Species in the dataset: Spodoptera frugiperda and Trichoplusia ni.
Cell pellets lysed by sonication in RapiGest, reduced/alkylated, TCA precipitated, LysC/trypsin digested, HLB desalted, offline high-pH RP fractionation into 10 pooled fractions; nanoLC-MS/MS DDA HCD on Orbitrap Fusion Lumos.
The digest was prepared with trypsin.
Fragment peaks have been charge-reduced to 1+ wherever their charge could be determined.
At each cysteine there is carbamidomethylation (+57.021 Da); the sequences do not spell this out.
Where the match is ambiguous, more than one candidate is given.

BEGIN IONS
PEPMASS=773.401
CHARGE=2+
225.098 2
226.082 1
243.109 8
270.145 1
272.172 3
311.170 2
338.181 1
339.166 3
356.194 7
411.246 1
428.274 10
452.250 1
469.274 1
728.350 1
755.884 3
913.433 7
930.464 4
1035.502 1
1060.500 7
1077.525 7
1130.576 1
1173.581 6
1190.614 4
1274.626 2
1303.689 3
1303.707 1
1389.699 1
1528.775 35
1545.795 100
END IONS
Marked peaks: {"272.172": "y2 +PR", "428.274": "y3 +R", "930.464": "y8", "1077.525": "y9 +F", "1190.614": "y10 +L", "1303.689": "y11 +I", "243.109": "b2 +QN", "356.194": "b3 +I", "469.274": "b4 +L", "1274.626": "b11", "411.246": "y3-NH3", "728.350": "y6-NH3", "913.433": "y8-NH3", "1060.500": "y9-NH3", "1173.581": "y10-NH3", "225.098": "b2-H2O", "226.082": "b2-NH3", "338.181": "b3-H2O", "339.166": "b3-NH3", "452.250": "b4-NH3", "1545.795": "p"}
Putative IDs: {"QNILFGQAMDRPR": "99%"}
Monoisotopic mass: 1544.7882 Da | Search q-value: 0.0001 | Protein: Multidrug resistance-associated protein 4-like (LOC113493562, A0A7E5VGG8) | Position in protein: 560-572 | Organism: Trichoplusia ni | Measured neutral mass: 1544.787 Da | Stretches of unproven order: Q1-N2, G6-D10, P12-R13